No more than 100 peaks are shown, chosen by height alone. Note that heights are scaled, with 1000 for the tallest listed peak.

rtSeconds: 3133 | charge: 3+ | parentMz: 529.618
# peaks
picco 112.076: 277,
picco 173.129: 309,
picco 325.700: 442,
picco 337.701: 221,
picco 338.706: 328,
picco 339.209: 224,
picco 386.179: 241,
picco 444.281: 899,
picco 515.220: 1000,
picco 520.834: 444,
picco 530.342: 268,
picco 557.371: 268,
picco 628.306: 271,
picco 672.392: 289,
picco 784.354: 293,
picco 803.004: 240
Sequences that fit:
1. RNDELSSIDLPSLK (0.90)
Modifications: none
Calculated mass: 1585.8312 Da
Measured neutral mass: 1585.832 Da
Termini: one end was not made by the enzyme
Order not fixed by the main ion series: R1-D3, S6-I8, P11-K14
Peaks accounted for: y4 444.281, y5 557.371, y6 672.392, b3 386.179, b4 515.220, b5 628.306, b7-H2O 784.354

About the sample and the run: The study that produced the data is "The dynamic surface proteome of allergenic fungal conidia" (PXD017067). The peptides result from digestion with trypsin. Tandem mass spectra were obtained on Q Exactive.